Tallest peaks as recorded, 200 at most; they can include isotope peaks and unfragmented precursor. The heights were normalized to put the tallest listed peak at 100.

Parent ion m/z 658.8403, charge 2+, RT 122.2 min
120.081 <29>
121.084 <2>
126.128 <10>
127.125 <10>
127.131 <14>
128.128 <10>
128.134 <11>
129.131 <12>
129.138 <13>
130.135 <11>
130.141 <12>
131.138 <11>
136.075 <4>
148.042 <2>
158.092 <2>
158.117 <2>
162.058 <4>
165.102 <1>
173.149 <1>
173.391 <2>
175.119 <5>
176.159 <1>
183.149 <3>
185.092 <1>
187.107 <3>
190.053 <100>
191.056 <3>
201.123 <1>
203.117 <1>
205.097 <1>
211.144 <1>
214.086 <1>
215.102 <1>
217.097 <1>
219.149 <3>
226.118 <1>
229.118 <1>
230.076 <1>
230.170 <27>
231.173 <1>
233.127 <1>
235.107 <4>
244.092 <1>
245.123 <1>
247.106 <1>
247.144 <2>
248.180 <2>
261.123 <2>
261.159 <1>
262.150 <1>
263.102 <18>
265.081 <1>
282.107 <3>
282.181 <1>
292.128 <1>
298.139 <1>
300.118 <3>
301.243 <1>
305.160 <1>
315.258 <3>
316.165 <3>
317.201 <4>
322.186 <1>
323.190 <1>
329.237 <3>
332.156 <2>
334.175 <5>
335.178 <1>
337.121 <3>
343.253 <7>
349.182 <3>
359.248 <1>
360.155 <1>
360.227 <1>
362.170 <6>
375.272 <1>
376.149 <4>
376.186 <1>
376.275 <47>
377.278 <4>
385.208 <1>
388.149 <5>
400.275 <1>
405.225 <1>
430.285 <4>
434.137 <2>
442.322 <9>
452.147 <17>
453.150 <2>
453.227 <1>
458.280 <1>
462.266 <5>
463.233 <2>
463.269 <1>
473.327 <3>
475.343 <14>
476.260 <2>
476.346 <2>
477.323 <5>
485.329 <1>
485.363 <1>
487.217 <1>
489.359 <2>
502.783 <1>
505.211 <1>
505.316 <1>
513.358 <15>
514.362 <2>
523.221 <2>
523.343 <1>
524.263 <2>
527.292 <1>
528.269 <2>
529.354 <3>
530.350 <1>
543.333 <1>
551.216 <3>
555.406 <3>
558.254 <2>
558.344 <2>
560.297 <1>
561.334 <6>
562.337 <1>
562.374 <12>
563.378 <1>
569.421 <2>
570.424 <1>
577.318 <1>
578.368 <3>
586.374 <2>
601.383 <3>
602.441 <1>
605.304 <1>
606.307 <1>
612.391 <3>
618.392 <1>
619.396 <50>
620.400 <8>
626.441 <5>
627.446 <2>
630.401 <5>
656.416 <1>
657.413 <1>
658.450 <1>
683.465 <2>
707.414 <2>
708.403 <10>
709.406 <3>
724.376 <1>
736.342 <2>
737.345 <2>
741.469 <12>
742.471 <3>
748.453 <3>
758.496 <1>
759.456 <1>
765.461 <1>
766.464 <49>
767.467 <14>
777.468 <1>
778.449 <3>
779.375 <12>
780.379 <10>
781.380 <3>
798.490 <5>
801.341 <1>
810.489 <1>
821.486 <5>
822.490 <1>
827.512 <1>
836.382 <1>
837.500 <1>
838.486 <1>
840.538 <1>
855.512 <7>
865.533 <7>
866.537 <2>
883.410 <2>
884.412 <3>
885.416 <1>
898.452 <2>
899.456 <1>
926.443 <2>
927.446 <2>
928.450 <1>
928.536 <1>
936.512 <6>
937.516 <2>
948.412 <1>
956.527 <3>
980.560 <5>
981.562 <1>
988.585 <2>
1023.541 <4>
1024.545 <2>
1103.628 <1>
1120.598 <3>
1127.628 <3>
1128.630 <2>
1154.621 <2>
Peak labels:
* 376.275 = y1+ +K(+229.16)
* 475.343 = y2+ +V
* 562.374 = y3+ +S
* 619.396 = y4+ +G
* 766.464 = y5+ +F
* 865.533 = y6+ +V
* 980.560 = y7+ +D
* 1127.628 = y8+ +F
* 190.053 = b1+ +(+42.01)-M(+15.99)
* 337.121 = b2+ +F
* 452.147 = b3+ +D
* 551.216 = b4+ +V
* 359.248 = y1-NH3+
* 601.383 = y4-H2O+
* 748.453 = y5-H2O+
* 388.149 = b3-CH4SO+
* 434.137 = b3-H2O+
* 487.217 = b4-CH4SO+
* 162.058 = a1+
* 523.221 = a4+
* 187.107 = int(SV)
* 205.097 = int(FG)
* 215.102 = int(DV)
* 219.149 = int(VF-CO)
* 235.107 = int(FD-CO)
* 247.144 = int(VF)
* 263.102 = int(FD)
* 292.128 = int(FGS)
* 362.170 = int(FDV)
* 120.081 = Imm-F
* 230.170 = tag ion
* 126.128 = reporter ion
* 127.125 = reporter ion
* 127.131 = reporter ion
* 128.128 = reporter ion
* 128.134 = reporter ion
* 129.131 = reporter ion
* 129.138 = reporter ion
* 130.135 = reporter ion
* 130.141 = reporter ion
* 131.138 = reporter ion
* 121.084 = Imm-F isotope
* 191.056 = b1+ isotope
* 231.173 = tag ion isotope
* 377.278 = y1+ isotope
* 453.150 = b3+ isotope
* 476.346 = y2+ isotope
* 563.378 = y3+ isotope
* 620.400 = y4+ isotope
* 767.467 = y5+ isotope
* 866.537 = y6+ isotope
* 981.562 = y7+ isotope
* 1128.630 = y8+ isotope
Ranking: {"(+42.01)-M(+15.99)FDVFGSVK(+229.16)": "99%"}
Chemical formula: C58[13C]4H94N11[15N]O17S | Error: -1.9 ppm | Bonds covered: 8 of 8 | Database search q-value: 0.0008 | Source protein: Innexin inx2 (Inx2, Q9V427) | Protein positions: 1-9 | Protein's organism: Drosophila melanogaster | Order taken from the database: none

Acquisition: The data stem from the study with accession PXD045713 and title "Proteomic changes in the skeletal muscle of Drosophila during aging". Species: Drosophila melanogaster. The sample: run type: fraction series; strain: w1118; material: thorax (skeletal muscle), male; mixed conditions: age 1 week and 8 weeks; fraction: 3. Digestion was done with trypsin. The fragmentation method was HCD, and the measurements were made on Orbitrap Fusion.